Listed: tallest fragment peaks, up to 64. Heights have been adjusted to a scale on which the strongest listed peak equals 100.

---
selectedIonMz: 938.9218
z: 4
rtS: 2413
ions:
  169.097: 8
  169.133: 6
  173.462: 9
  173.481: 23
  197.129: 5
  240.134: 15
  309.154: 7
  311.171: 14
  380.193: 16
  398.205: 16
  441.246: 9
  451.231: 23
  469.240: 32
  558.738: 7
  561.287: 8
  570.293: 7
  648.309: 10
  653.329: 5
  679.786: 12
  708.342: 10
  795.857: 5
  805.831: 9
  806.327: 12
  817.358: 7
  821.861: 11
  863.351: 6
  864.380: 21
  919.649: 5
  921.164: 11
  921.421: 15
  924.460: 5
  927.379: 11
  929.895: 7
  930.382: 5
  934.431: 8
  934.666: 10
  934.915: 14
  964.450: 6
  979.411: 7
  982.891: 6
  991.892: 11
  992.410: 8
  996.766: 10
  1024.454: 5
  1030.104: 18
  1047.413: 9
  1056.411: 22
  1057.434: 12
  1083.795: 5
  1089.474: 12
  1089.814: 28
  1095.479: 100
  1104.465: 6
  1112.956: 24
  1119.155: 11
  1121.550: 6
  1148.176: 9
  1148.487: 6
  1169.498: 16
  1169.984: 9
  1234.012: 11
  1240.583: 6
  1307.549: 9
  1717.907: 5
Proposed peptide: APAASAPVTTANSFELLEEQDHDAGNHDSEGNSSQR
P(correct): 99%
PTMs: none
Elemental formula: C153H234N48O63
Mass error: -0.0 ppm
Cleavages seen: 21 of 35
Neutral mass: 3751.658 Da
Order taken from the database: P7-V8, T9-S13, H22-D23, A24-N26, S29-E30, G31-R36
Annotated peaks: 169.097 is b(2), 169.133 is int. PV-CO, 197.129 is int. PV, 240.134 is b(3), 311.171 is b(4), 380.193 is b(5)-H2O, 398.205 is b(5), 441.246 is a(6), 451.231 is b(6)-H2O, 469.240 is b(6), 558.738 is y(10) 2+, 648.309 is y(6), 679.786 is y(13) 2+, 805.831 is y(15) 2+, 806.327 is y(15) 2+ isotope, 863.351 is y(16) 2+, 864.380 is y(8), 921.164 is y(35) 4+, 921.421 is y(35) 4+ isotope, 927.379 is y(17) 2+, 934.431 is precursor-H2O 4+, 934.666 is precursor-NH3 4+, 934.915 is precursor-NH3 4+ isotope, 979.411 is y(9), 982.891 is y(18)-H2O 2+, 991.892 is y(18) 2+, 1030.104 is y(28) 3+, 1047.413 is y(19)-H2O 2+, 1056.411 is y(19) 2+, 1095.479 is y(30) 3+, 1112.956 is y(20) 2+, 1119.155 is y(31) 3+, 1121.550 is b(13)-H2O, 1148.176 is y(32) 3+, 1169.498 is y(21) 2+, 1234.012 is y(22) 2+, 1307.549 is y(23) 2+

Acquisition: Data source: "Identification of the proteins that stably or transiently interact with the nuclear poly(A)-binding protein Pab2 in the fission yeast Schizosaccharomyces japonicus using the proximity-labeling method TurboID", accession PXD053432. The biological material was derived from Schizosaccharomyces japonicus. Cleavage enzyme: trypsin. The measurements used Orbitrap Fusion as the mass spectrometer and HCD for fragmentation.